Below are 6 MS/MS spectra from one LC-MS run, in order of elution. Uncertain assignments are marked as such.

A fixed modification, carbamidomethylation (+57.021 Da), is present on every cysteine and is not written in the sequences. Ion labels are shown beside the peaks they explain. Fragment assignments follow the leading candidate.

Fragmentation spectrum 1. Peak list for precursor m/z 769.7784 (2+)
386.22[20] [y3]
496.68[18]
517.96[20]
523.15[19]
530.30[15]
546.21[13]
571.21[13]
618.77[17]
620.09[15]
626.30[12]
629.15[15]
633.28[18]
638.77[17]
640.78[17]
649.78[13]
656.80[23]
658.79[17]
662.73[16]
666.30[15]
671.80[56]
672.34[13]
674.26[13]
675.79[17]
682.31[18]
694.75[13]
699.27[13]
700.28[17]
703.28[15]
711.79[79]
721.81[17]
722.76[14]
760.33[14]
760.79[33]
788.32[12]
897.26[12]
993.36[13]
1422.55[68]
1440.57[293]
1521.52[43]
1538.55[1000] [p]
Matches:
1. S[+79.9663]QGCSRETS[+79.9663]PNR (40%)
2. S[+79.9663]QGCS[+79.9663]RETSPNR (5%)
3. S[+79.9663]QGCSRET[+79.9663]SPNR (5%)
Observed mass: 1537.542 Da

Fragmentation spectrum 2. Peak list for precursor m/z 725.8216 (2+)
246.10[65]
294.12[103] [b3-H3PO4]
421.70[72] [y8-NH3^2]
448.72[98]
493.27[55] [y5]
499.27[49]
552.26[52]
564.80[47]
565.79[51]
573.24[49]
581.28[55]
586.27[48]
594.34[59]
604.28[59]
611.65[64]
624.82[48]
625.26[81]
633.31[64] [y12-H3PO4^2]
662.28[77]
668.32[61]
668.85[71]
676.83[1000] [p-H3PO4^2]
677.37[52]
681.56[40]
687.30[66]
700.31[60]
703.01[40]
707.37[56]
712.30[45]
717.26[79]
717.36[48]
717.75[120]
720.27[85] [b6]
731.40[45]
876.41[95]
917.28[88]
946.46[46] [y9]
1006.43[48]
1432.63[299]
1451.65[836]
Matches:
1. SHS[+79.9663]LSQHTATSSK (65%)
2. S[+79.9663]HSLSQHTATSSK (25%)
Observed mass: 1449.629 Da

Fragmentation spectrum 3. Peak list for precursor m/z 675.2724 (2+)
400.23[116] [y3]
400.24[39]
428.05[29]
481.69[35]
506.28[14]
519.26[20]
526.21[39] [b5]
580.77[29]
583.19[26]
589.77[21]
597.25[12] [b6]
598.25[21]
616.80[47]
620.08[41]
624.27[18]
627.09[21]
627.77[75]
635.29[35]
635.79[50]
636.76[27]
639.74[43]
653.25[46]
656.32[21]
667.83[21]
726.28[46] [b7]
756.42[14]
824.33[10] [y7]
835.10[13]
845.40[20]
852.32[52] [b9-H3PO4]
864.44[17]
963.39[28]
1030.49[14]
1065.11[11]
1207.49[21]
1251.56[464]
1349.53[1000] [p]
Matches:
1. GAMEHAEGS[+79.9663]PQR (90%)
Elemental formula: C50H81N18O22PS
Share of listed intensity explained: 50%
Observed mass: 1348.530 Da

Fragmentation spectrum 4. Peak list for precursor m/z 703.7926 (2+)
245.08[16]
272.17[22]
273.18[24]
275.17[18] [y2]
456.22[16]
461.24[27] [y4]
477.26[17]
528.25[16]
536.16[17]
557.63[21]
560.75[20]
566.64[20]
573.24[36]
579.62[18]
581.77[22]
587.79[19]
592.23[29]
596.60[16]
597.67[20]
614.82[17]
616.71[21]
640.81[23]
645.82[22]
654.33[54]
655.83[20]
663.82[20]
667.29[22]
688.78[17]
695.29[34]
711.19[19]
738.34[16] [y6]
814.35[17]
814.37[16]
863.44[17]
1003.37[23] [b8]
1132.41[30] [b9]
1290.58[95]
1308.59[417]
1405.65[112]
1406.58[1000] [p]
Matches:
1. RMS[+79.9663]VDYNGEQK (55%)
2. RMSVDY[+79.9663]NGEQK (35%)
Observed mass: 1405.571 Da

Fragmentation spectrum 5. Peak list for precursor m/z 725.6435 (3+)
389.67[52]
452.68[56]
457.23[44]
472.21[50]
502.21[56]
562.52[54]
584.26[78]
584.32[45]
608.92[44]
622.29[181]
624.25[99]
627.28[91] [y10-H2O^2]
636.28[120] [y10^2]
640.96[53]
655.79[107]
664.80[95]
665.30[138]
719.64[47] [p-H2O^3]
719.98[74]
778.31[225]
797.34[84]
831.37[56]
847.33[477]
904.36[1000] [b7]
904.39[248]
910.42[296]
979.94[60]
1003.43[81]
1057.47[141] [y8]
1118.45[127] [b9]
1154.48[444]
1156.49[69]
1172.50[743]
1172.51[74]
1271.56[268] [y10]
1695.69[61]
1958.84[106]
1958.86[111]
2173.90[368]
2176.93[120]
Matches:
1. YMDTS[+79.9663]LIDVDVQPT[+79.9663]YVR (15%)
2. YMDTS[+79.9663]LIDVDVQPTY[+79.9663]VR (10%)
3. Y[+79.9663]MDTSLIDVDVQPT[+79.9663]YVR (10%)
4. Y[+79.9663]MDTSLIVDDVQPTY[+79.9663]VR (10%)
Observed mass: 2173.909 Da

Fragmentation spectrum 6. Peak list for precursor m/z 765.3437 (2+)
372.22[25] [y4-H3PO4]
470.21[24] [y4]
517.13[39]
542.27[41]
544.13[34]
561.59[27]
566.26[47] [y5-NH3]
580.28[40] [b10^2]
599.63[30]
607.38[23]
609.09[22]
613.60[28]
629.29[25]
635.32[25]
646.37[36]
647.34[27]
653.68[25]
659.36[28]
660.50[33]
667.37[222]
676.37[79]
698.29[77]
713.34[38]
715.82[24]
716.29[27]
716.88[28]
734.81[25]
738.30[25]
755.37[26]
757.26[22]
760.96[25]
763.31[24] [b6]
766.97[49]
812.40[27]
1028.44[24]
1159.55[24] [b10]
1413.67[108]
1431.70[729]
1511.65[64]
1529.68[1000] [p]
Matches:
1. DRPVS[+79.9663]QPSLVGS[+79.9663]K (85%)
Elemental formula: C58H102N18O26P2
Share of listed intensity explained: 36%
Observed mass: 1528.673 Da

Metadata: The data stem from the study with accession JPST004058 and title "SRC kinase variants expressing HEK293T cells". organism=Homo sapiens. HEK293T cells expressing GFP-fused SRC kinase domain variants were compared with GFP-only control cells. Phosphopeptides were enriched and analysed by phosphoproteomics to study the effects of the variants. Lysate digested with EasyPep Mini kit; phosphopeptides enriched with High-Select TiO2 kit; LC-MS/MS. Sample details: strain: HEK293T; material: cell lysate; extract: TiO2 phosphopeptide enrichment; genotype: GFP only (control). Protein cleavage by trypsin.